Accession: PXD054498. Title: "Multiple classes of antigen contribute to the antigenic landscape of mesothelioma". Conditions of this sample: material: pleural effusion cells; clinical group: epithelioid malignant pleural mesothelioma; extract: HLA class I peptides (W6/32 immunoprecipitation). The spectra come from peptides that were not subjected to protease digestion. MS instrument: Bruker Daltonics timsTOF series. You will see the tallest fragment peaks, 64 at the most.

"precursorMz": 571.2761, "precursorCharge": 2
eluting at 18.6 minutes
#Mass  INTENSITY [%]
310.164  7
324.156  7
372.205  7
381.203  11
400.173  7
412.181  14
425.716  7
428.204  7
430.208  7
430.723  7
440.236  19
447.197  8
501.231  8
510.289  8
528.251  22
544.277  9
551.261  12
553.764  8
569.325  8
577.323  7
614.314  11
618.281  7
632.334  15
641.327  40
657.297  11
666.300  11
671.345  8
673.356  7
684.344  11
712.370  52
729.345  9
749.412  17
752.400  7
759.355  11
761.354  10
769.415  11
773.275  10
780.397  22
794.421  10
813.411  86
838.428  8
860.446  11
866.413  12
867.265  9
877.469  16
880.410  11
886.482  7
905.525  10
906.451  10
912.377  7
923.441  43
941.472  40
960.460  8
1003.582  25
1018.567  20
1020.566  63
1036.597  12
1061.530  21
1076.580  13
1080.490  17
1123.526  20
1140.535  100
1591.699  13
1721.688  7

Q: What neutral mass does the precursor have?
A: 1140.538 Da = 2 × (m/z − 1.00728).

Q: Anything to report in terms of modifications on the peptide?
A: Yes, the peptide is modified: oxidation on M7.

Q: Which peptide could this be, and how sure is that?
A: {"AEQTALM[Oxidation]AKY": 0.99}

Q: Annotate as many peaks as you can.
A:
mz,ion
813.41,y7
712.37,y6
923.44,y8-18
941.47,y8
641.33,y5
528.25,y4
749.41,y7-64
877.47,y8-64
412.18,b4-18
614.31,b6
381.20,y3
761.35,b7
501.23,b5
960.46,b9
430.21,b4
310.16,y2